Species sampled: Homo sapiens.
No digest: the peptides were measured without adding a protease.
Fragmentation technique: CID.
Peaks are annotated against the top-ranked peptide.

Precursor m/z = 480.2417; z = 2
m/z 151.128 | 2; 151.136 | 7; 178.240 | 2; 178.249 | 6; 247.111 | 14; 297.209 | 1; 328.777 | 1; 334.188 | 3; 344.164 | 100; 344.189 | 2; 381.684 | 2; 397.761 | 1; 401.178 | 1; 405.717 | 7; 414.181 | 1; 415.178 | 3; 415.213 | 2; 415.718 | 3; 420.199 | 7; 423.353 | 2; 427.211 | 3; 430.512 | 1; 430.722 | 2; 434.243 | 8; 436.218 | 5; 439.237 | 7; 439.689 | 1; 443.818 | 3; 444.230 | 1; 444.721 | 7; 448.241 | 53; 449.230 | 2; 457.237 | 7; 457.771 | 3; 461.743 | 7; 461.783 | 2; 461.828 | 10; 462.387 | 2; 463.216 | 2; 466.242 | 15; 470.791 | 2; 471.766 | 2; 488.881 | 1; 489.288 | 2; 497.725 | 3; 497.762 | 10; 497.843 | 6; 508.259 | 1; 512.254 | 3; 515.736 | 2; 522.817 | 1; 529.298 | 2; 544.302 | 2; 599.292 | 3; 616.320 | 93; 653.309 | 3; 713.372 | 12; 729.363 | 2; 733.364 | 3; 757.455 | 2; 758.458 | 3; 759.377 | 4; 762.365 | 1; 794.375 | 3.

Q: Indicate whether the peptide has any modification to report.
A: No modification to report.

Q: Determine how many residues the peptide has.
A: Residue count: 9.

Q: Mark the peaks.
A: 247.111 -> y2 +PM, 344.164 -> y3 +P, 512.254 -> y5 +PA, 334.188 -> b3 +VPH, 616.320 -> b6 +NPA, 713.372 -> b7 +P, 405.717 -> b8++ +P, 599.292 -> b6-NH3, 420.199 -> HNPA internal

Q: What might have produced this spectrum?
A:
1. VPHNPAPPM (confidence 0.99)